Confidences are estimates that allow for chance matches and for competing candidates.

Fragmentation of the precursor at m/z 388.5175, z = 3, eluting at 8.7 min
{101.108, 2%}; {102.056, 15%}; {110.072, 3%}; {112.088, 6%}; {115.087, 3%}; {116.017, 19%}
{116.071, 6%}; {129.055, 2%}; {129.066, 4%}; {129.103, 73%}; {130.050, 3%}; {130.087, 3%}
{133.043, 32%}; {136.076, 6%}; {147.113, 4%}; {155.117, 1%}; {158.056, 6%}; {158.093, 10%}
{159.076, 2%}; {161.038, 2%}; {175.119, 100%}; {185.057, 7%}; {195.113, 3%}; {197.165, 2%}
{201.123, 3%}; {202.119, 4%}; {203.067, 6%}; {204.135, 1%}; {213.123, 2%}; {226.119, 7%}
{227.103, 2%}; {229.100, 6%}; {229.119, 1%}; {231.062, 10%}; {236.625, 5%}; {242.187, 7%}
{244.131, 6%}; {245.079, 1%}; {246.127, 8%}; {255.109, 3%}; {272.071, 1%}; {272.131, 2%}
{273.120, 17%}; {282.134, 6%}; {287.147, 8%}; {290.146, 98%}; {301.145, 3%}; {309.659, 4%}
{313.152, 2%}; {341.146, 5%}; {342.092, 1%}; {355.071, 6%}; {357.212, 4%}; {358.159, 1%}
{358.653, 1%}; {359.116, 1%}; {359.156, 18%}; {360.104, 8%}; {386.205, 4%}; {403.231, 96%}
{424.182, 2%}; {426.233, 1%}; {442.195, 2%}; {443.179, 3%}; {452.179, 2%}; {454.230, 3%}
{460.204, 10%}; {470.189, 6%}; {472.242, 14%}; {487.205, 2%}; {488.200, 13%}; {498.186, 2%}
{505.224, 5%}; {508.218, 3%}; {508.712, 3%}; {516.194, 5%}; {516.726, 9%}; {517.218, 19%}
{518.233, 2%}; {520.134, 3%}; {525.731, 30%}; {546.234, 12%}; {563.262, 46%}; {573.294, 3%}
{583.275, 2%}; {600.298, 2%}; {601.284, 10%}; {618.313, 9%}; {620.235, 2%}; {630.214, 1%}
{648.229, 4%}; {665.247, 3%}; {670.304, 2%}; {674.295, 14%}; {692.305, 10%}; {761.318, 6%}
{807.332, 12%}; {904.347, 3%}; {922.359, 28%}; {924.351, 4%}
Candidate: IKDDEC(cam)IDR
P(correct): 99%
Molecular formula: C46H78N14O19S
Monoisotopic mass: 1162.5288 Da
Bond coverage: 8 of 8
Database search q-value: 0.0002
Neutral mass: 1162.531 Da
Order taken from the database: none
Ion assignments: y1 at 175.119, y2 at 290.146, y3 at 403.231, y4 at 563.262, Imm-C(cam) at 133.043, y8^2+ at 525.731, y7 at 922.359, y8-17^2+ at 517.218, int KDD at 359.156, y2-17 at 273.120, Imm-E at 102.056, y5-18 at 674.295, b4 at 472.242, int KDDE at 488.200, y6 at 807.332, y4-17 at 546.234, y1-17 at 158.093, b5 at 601.284, y5 at 692.305, int DD at 231.062, y8-18^2+ at 516.726, int DDE at 360.104, b2 at 242.187, Imm-R-17 at 112.088, b6 at 761.318, int KD at 244.131, y4^2+ at 282.134, int DD-28 at 203.067, b4^2+ at 236.625, y3^2+ at 202.119, b3 at 357.212, y3-17 at 386.205, int DDEC(cam) at 520.134, b4-18 at 454.230, b5^2+ at 301.145, y7-18 at 904.347, int ID-28 at 201.123, b5-18 at 583.275, Imm-K at 101.108, int ID at 229.119, int DDE-18 at 342.092, int DE at 245.079

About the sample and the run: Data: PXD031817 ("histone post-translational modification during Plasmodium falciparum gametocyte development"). This one is from Plasmodium falciparum 3D7. Digestion: trypsin. Instrument of acquisition: Q Exactive Plus.